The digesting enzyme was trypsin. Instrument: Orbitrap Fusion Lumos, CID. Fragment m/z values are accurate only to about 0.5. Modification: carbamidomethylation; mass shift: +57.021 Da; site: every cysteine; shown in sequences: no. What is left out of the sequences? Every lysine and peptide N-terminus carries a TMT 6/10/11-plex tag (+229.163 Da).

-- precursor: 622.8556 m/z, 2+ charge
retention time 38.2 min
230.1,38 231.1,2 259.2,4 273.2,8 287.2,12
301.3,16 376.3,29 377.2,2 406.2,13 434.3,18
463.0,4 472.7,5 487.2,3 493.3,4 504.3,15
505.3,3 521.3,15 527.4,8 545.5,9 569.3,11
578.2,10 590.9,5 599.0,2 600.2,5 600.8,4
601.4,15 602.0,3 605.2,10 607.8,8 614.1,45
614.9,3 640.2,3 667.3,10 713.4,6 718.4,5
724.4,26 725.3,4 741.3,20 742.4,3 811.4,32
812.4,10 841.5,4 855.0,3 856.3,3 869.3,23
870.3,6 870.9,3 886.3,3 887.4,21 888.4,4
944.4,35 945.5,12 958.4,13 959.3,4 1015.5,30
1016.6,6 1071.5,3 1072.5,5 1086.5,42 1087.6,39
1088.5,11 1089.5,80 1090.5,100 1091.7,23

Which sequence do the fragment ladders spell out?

The precursor m/z of 622.8556 at charge 2+ translates to a neutral mass of 1243.697 Da.

y series | from C-terminus | start H2O + H+ (19.018):
y1 376.3: +357.3 = K(+229.16)
y2 504.3: +128.0 = Q
y3 667.3: +163.0 = Y
y4 724.4: +57.1 = G
y5 811.4: +87.0 = S
y6 958.4: +147.0 = F
MH+ - last y ion: 286.3 = G with the terminal +229.16

b series, read from the N-terminus, beginning at a proton (1.007):
b1 287.2: +286.2 = G with the terminal +229.16
b2 434.3: +147.1 = F
b3 521.3: +87.0 = S
b4 578.2: +56.9 = G
b5 741.3: +163.1 = Y
b6 869.3: +128.0 = Q
Whole peptide (MH+, less water) minus the last b ion: 357.4 = K(+229.16)

Peptide matched to the spectrum: GFSGYQK, computed mass 1243.697 Da.

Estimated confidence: near certain
Assignments: 614.1 [prec-H2O++], 811.4 [y5], 376.3 [y1], 724.4 [y4], 869.3 [b6], 741.3 [b5], 434.3 [b2], 504.3 [y2], 521.3 [b3], 958.4 [y6], 406.2 [a2], 287.2 [b1], 667.3 [y3], 812.4 [y5 isotope], 578.2 [b4], 870.3 [b6 isotope], 713.4 [a5], 493.3 [a3], 259.2 [a1], 725.3 [y4 isotope], 841.5 [a6], 959.3 [y6 isotope], 505.3 [y2 isotope], 742.4 [b5 isotope], 377.2 [y1 isotope]